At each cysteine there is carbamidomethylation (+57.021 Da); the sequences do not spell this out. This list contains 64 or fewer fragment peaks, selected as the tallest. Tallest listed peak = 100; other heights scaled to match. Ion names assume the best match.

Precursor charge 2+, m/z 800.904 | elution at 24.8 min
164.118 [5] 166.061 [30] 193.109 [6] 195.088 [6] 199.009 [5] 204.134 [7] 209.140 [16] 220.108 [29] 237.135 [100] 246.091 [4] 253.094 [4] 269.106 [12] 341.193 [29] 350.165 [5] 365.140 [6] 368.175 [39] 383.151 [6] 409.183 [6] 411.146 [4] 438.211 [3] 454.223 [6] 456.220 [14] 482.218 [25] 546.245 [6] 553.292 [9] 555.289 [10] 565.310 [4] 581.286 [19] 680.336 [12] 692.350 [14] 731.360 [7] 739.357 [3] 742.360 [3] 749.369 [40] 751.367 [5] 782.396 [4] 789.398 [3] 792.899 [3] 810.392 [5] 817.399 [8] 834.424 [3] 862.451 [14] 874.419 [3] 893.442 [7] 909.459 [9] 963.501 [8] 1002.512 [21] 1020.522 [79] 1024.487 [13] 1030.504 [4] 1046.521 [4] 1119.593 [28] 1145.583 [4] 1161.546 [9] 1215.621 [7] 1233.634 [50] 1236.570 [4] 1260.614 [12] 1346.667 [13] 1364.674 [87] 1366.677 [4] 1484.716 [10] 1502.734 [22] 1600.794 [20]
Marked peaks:
y2 +GK	204.134
y3 +H	341.193
y4 +D	456.220
y5 +V	555.289
y6 +H	692.350
y7 +G	749.369
y8 +I	862.451
y9 +T	963.501
y10 +G	1020.522
y11 +V	1119.593
y12 +N	1233.634
y13 +M	1364.674
y14(2+) +H	751.367
b2 +VH	237.135
b3 +M	368.175
b4 +N	482.218
b5 +V	581.286
b7 +GT	739.357
b9 +IG	909.459
b10 +H	1046.521
b11 +V	1145.583
b12 +D	1260.614
y4-H2O	438.211
y7-H2O	731.360
y10-H2O	1002.512
y12-H2O	1215.621
y13-H2O	1346.667
y14-NH3	1484.716
y14-H2O(2+)	742.360
b3-H2O	350.165
b8-H2O	834.424
a2	209.140
a4	454.223
a5	553.292
precursor	1600.794
int. GH	195.088
int. MN	246.091
int. DH	253.094
int. HM	269.106
int. HMN	383.151
int. GHVD	409.183
Rank 1: VHMNVGTIGHVDHGK 0.99
Monoisotopic mass: 1599.7940 Da | Share of listed intensity explained: 80% | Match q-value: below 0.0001 | Order not shown by the fragments: G14-K15

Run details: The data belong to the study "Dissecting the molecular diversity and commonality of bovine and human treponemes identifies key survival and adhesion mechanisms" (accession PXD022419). Conditions of this sample: organism: Treponema phagedenis; material: cell pellet. Proteolysis was carried out with trypsin. The instrument was Q Exactive.